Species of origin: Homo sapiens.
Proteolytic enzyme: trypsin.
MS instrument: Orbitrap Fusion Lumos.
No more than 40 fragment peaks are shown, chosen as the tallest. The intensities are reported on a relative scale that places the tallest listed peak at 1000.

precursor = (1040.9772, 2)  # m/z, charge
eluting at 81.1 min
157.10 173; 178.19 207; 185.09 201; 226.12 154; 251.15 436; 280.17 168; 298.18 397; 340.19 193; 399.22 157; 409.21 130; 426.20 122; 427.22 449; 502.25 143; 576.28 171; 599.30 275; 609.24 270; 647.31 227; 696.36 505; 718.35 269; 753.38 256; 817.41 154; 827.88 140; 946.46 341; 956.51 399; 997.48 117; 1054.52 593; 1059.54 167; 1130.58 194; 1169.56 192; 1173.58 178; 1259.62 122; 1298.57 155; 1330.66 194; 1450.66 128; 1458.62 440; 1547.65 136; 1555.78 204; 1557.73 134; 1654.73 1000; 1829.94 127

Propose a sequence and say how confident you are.
SPLEPVC[+57.0215]EDGPFGPPPEEK
Chance of being right: 0.99

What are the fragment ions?
502.25 [y4] | 599.30 [y5] | 696.36 [y6] | 753.38 [y7] | 997.48 [y9] | 1054.52 [y10] | 1169.56 [y11] | 1298.57 [y12] | 1458.62 [y13] | 1654.73 [y15] | 827.88 [y15^2] | 185.09 [b2] | 298.18 [b3] | 427.22 [b4] | 280.17 [b3-18] | 409.21 [b4-18] | 157.10 [a2] | 399.22 [a4] | 340.19 [internal-PLE]

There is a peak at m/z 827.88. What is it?
It is y15^2 at m/z 827.88: the last 15 residues (PVCEDGPFGPPPEEK), charge 2+.

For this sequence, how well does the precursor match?
Error in ppm: -2.9 (calculated m/z 1040.9802).

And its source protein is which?
TBC1 domain family member 1 (TBC1D1, Q86TI0), residues 695 to 713.

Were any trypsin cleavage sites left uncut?
Count: 0.